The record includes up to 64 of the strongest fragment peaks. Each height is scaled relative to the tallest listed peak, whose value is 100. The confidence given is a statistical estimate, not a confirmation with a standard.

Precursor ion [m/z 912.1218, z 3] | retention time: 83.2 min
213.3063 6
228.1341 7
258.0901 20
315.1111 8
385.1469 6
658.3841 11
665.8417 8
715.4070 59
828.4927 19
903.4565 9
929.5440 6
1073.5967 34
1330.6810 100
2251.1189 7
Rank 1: AGVATQEFVSNNSVPC[+57.0215]GSTIGPITATR
Confidence: 90%
Runners-up: none found
PTMs: carbamidomethylation on C16 | Molecular formula: C115H188N34O41S | Explained intensity: 94% | Backbone bonds with an ion: 8 of 26 | Residues whose order the peaks leave open: A1-V3, A4-V9, S10-V14, P15-C16, G17-S18, P22-R27
Peak identities: 228.1341: b3+, 258.0901: int(PC[+57.0215]), 315.1111: int(PC[+57.0215]G), 658.3841: y6+, 665.8417: y13++, 715.4070: y7+, 828.4927: y8+, 903.4565: b9+, 929.5440: y9+, 1073.5967: y11+, 1330.6810: y13+

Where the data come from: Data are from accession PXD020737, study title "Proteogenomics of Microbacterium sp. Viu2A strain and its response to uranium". The specimen is from Microbacterium sp. Sample details: strain: Viu2A. The protease used was trypsin. Tandem mass spectra were obtained on Q Exactive HF.